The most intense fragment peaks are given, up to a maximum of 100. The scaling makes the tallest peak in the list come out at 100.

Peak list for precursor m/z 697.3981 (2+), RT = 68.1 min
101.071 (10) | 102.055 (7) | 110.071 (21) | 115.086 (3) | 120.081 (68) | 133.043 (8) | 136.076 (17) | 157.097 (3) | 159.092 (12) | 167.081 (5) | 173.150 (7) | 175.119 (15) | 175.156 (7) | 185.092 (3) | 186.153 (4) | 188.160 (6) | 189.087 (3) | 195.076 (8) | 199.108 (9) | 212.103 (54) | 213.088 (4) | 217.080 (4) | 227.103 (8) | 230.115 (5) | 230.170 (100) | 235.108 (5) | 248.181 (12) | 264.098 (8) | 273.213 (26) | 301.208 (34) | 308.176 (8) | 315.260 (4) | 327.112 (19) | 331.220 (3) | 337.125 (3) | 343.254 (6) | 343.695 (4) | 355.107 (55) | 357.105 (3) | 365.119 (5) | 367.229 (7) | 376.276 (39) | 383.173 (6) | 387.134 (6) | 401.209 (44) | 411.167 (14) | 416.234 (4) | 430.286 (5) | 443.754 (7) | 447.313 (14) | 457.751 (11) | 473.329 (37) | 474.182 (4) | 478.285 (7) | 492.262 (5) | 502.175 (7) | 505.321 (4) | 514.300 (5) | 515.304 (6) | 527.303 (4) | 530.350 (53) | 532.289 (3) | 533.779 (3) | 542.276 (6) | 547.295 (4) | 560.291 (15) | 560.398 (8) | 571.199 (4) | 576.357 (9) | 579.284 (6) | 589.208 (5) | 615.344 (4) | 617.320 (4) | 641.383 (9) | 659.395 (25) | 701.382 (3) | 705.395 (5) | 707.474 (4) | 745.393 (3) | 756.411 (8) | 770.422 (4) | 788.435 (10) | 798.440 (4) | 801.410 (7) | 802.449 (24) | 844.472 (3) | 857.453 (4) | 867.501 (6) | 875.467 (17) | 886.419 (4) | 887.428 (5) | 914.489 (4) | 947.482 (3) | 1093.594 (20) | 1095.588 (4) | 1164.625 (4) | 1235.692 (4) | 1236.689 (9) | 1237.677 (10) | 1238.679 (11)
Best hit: (+229.16)-APEC(+57.02)FLAK(+229.16) (confident, 99%)
Modified residues: a TMT 6/10/11-plex tag on the N-terminus, carbamidomethylation on C4 and a TMT 6/10/11-plex tag on K8
Precursor mass error: -1.8 ppm
Intensity explained: 31%
Backbone bonds with an ion: 6 of 7
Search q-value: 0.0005
Neutral mass: 1392.782 Da
Order not fixed by the main ion series: P2-E3
Explained peaks: 102.055 E immonium, 120.081 F immonium, 133.043 C(cam) immonium, 230.170 intact tag, 273.213 a1, 301.208 b1, 376.276 y1, 387.134 int. PEC(+57.02), 430.286 y2-NH3, 447.313 y2, 527.303 b3, 547.295 y7++, 560.398 y3, 707.474 y4, 867.501 y5, 947.482 b6, 1093.594 y7

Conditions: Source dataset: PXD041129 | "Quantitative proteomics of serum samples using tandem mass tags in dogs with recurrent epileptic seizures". Sample from Canis lupus. Peptides were produced with trypsin as the protease. Analysis was carried out on Q Exactive.